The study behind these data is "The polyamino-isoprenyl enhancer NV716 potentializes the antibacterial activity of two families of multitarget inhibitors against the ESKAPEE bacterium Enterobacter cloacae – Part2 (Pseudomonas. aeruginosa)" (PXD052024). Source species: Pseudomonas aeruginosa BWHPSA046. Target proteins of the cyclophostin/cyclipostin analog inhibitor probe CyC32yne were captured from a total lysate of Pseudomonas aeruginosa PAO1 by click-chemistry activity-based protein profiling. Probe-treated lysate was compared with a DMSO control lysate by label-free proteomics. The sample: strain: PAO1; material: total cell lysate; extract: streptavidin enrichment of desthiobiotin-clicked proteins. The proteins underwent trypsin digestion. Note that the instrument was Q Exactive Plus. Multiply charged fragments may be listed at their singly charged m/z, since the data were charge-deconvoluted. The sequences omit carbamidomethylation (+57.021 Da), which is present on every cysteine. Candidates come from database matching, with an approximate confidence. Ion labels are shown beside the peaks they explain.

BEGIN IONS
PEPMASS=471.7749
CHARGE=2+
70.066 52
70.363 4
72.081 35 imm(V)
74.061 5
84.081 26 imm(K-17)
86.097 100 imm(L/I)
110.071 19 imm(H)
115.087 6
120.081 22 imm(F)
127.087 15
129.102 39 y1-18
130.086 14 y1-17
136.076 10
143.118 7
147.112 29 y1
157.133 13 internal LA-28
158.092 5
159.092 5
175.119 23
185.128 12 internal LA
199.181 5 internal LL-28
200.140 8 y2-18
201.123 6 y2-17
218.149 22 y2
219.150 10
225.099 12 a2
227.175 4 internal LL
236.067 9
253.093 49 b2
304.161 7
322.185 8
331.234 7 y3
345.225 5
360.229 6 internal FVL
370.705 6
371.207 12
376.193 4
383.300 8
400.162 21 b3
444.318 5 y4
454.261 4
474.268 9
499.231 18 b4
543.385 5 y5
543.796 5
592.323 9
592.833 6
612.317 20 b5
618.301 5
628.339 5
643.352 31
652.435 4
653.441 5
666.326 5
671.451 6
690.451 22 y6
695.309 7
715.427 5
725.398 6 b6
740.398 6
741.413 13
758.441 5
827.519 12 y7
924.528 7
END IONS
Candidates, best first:
1. DHFVLLAK 0.99
Calculated mass: 941.5335 Da | Mass error: +1.9 ppm | Matched intensity: 61% | Precursor neutral mass: 941.535 Da | Order not fixed by the main ion series: none